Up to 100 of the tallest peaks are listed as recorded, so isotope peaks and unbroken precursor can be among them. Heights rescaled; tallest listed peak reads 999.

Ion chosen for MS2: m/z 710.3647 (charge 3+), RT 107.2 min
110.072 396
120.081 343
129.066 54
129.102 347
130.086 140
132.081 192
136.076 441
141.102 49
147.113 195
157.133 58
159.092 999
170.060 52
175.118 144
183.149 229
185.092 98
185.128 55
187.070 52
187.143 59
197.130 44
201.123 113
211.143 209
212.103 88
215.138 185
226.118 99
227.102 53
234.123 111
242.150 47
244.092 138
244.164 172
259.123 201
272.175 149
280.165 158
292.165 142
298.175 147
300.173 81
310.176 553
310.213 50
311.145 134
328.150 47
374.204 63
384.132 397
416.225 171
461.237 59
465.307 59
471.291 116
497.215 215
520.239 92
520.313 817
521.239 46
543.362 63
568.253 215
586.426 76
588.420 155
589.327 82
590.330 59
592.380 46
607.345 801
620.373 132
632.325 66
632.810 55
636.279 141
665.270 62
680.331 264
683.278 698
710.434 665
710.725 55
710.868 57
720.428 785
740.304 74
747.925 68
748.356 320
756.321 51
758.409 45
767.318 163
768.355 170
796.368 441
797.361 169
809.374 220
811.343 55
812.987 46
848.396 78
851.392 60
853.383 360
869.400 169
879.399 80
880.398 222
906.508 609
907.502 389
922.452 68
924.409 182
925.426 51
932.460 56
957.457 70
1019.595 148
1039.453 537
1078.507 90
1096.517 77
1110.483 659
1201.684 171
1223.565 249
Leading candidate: MDHIADIGADALWLSPIYK
Estimated confidence: 0.99
Mods: none | Molecular formula: C98H149N23O28S | Calculated monoisotopic mass: 2128.0663 Da | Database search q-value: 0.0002 | Protein: alpha-glucosidase (hbg2, A0A8U0WQC4) | Position in protein: 58-76 | Organism: Apis mellifera | Residues the ladder does not order: M1-H3, P16-I17
Fragment annotation:
110.07,Imm-H
129.07,int. GA
129.10,y1-18
130.09,y1-17
136.08,Imm-Y
147.11,y1
157.13,int. IA-28
159.09,Imm-W
183.15,int. PI-28
185.09,int. SP
185.13,int. IA
187.07,int. AD
201.12,int. LS
211.14,int. PI
242.15,int. IGA
244.09,int. GAD
272.18,int. LW-28
280.17,int. LSP-18
292.17,y2-18
298.18,int. LSP
300.17,int. LW
310.18,y2
374.20,int. PIY
384.13,b3
461.24,int. SPIY
497.22,b4
520.24,b10^2
520.31,y4
568.25,b5
589.33,y5-18
590.33,y5-18 M+1
607.35,y5
665.27,b6-18
683.28,b6
720.43,y6
796.37,b7
853.38,b8
906.51,y7
924.41,b9
1019.60,y8
1039.45,b10
1110.48,b11
1223.57,b12

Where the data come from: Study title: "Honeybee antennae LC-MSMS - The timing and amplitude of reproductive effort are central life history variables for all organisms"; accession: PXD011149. The sample derives from Apis mellifera. The protease used was trypsin. For these measurements the instrument was Q Exactive.